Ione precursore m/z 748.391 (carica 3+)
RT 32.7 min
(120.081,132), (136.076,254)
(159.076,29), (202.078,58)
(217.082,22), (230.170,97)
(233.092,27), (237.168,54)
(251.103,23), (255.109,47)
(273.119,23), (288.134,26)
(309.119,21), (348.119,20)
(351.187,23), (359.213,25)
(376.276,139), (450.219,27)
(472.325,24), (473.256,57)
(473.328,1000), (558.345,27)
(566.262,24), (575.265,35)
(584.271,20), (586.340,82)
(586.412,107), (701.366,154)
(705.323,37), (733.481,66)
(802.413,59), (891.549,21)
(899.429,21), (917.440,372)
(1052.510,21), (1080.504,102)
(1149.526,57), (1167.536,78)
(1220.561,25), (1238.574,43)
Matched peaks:
376.276 y1
473.328 y2
237.168 y2 2+
586.412 y3
733.481 y4
891.549 y6
359.213 b1
473.256 b2
586.340 b3
701.366 b4
802.413 b5
917.440 b6
1080.504 b7
1167.536 b8
1238.574 b9
899.429 b6-H2O
1149.526 b8-H2O
1220.561 b9-H2O
558.345 a3
1052.510 a7
159.076 internal SA
217.082 internal DT
233.092 internal YS-H2O
251.103 internal YS
255.109 internal SAN-H2O
273.119 internal SAN
120.081 F immonium
136.076 Y immonium
230.170 tag ion
Match: (tmt)-ENIDTDYSANGTFLPK(tmt) 50%; else (tmt)-ENIDTDYSANGTFIPK(tmt) 50%
I/L variants: identical fragment masses.

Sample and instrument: The material is from Chryseobacterium sp. P567. The sample: strain: WX1; material: cells; time: 24 h; medium: doxycycline degradation medium. Digestion protease: trypsin. How were the spectra acquired? On Orbitrap Exploris 480, using HCD.